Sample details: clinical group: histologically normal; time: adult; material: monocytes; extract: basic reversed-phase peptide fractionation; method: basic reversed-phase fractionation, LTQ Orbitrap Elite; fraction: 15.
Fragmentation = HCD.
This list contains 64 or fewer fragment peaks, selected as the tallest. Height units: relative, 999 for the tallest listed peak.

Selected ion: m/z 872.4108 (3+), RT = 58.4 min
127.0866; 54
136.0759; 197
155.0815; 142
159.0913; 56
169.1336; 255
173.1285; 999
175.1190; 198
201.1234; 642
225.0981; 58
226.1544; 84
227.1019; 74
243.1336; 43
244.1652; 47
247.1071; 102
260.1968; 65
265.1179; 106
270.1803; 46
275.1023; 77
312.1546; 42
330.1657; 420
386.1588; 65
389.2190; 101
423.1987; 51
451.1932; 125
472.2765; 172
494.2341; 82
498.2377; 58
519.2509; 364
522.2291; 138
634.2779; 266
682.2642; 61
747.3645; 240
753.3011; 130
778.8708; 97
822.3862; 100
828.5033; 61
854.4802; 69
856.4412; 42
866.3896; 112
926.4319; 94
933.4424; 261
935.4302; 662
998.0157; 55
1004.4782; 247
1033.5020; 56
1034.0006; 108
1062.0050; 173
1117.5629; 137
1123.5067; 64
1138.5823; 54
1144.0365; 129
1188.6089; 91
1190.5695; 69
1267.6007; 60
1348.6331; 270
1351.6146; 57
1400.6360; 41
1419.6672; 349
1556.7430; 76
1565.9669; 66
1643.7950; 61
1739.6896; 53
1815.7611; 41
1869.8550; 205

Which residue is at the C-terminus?
Arginine, i.e. R.

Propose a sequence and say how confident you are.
{"SLEYGPVPESHAC(+57.02)ALAWLDTQDR": "almost certain"}

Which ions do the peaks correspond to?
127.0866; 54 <internal-GP-28>
136.0759; 197 <imm(Y)>
155.0815; 142 <internal-GP>
159.0913; 56 <imm(W)>
169.1336; 255 <none>
173.1285; 999 <a2>
175.1190; 198 <y1>
201.1234; 642 <b2>
225.0981; 58 <internal-SH>
226.1544; 84 <none>
227.1019; 74 <internal-PE>
243.1336; 43 <internal-LE>
244.1652; 47 <none>
247.1071; 102 <none>
260.1968; 65 <none>
265.1179; 106 <none>
270.1803; 46 <none>
275.1023; 77 <none>
312.1546; 42 <b3-18>
330.1657; 420 <b3>
386.1588; 65 <none>
389.2190; 101 <none>
423.1987; 51 <none>
451.1932; 125 <internal-PESH>
472.2765; 172 <none>
494.2341; 82 <y8-17(2+)>
498.2377; 58 <none>
519.2509; 364 <y4>
522.2291; 138 <internal-PESHA>
634.2779; 266 <y5>
682.2642; 61 <internal-PESHAC(+57.02)>
747.3645; 240 <y6>
753.3011; 130 <none>
778.8708; 97 <y13(2+)>
822.3862; 100 <y14(2+)>
828.5033; 61 <none>
854.4802; 69 <none>
856.4412; 42 <none>
866.3896; 112 <none>
926.4319; 94 <y16-18(2+)>
933.4424; 261 <y7>
935.4302; 662 <y16(2+)>
998.0157; 55 <none>
1004.4782; 247 <y8>
1033.5020; 56 <y18(2+)>
1034.0006; 108 <y18(2+) M+1>
1062.0050; 173 <y19(2+)>
1117.5629; 137 <y9>
1123.5067; 64 <none>
1138.5823; 54 <none>
1144.0365; 129 <none>
1188.6089; 91 <y10>
1190.5695; 69 <none>
1267.6007; 60 <b12>
1348.6331; 270 <y11>
1351.6146; 57 <none>
1400.6360; 41 <none>
1419.6672; 349 <y12>
1556.7430; 76 <y13>
1565.9669; 66 <none>
1643.7950; 61 <none>
1739.6896; 53 <none>
1815.7611; 41 <none>
1869.8550; 205 <y16>

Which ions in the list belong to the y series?
y1, y4, y5, y6, y7, y8, y9, y10, y11, y12, y13, y14, y16, y18 and y19.

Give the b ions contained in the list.
b2, b3 and b12.

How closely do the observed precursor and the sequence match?
m/z (calc) = 872.4113; error = -0.6 ppm.

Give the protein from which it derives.
Aldehyde dehydrogenase family 16 member A1 (ALDH16A1, Q8IZ83), residues 16 to 38.